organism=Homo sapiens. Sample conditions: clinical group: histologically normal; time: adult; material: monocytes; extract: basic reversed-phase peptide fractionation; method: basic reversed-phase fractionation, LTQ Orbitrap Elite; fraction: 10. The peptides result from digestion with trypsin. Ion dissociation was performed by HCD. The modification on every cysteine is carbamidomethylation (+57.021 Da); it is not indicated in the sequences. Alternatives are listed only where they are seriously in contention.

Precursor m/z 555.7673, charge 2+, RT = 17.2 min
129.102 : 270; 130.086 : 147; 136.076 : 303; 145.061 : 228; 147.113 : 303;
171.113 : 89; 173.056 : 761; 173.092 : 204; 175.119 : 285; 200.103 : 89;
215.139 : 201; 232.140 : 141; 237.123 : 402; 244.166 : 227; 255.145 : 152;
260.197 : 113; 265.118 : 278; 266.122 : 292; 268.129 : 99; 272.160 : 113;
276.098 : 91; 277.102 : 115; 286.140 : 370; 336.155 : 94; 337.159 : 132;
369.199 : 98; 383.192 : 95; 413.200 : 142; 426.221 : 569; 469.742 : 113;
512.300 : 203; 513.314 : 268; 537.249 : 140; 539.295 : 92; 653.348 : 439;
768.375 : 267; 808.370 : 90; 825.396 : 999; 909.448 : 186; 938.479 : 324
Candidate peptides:
#1 (+43.01)-ELGDVQGHGR 99%
Mods: carbamylation on the N-terminus; Molecular formula: C44H71N17O17; Mass error: -1.2 ppm; Intensity explained: 54%; Bonds covered: 8 of 9; Taxon: Homo sapiens; Precursor neutral mass: 1109.520 Da
Peak assignments: y1 at 175.119, y2 at 232.140, y3 at 369.199, y4 at 426.221, y6 at 653.348, y7 at 768.375, y8 at 825.396, y8(2+) at 413.200, y9 at 938.479, y9(2+) at 469.742, b1 at 173.056, b2 at 286.140, y5-NH3 at 537.249, y8-NH3 at 808.370, b2-H2O at 268.129, a1 at 145.061, internal LG at 171.113